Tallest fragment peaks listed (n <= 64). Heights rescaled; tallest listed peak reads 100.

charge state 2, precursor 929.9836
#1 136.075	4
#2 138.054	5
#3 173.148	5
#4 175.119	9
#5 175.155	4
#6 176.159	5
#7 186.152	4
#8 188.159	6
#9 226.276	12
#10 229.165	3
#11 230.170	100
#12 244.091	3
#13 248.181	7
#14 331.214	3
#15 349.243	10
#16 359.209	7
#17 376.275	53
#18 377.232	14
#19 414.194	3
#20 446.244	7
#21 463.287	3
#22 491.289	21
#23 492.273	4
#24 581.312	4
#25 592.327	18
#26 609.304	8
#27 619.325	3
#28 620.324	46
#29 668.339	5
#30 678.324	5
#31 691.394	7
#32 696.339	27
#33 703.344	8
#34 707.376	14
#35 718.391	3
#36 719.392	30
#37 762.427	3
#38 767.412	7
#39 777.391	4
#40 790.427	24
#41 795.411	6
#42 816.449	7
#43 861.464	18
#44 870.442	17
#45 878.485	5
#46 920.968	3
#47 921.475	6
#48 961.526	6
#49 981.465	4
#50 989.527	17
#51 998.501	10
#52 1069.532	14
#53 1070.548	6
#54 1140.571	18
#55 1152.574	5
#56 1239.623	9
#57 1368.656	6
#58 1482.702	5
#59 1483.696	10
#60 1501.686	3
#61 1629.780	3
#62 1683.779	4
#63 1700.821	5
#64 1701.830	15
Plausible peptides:
#1 (+229.16)-FNEVAAQYSEDK(+229.16) (prob. 0.99)
Modified residues: a TMT 6/10/11-plex tag on the N-terminus and a TMT 6/10/11-plex tag on K12
Monoisotopic mass: 1857.9514 Da
Precursor error: +0.6 ppm
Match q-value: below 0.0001
Protein's organism: Homo sapiens
Interpreted peaks:
| m/z | ion |
|---|---|
| 376.275 | y(1) |
| 707.376 | y(4) |
| 870.442 | y(5) |
| 998.501 | y(6) |
| 1069.532 | y(7) |
| 1140.571 | y(8) |
| 1482.702 | y(11) |
| 377.232 | b(1) |
| 491.289 | b(2) |
| 620.324 | b(3) |
| 719.392 | b(4) |
| 790.427 | b(5) |
| 861.464 | b(6) |
| 989.527 | b(7) |
| 1152.574 | b(8) |
| 1239.623 | b(9) |
| 1368.656 | b(10) |
| 1483.696 | b(11) |
| 981.465 | y(6)-17 |
| 349.243 | a(1) |
| 463.287 | a(2) |
| 592.327 | a(3) |
| 691.394 | a(4) |
| 961.526 | a(7) |
| 920.968 | precursor-18(2+) |
| 921.475 | precursor-17(2+) |
| 244.091 | NE internal |
| 136.075 | Y immonium |
| 230.170 | tag ion |

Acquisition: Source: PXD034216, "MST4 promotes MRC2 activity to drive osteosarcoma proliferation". The sample under study is from Homo sapiens. Recorded for this sample: strain: SaOS-2; material: osteosarcoma cells; tmt mix: MST4 overexpression and empty vector control, three replicates each. The peptides result from digestion with trypsin. Fragmentation: HCD; instrument: Orbitrap Fusion.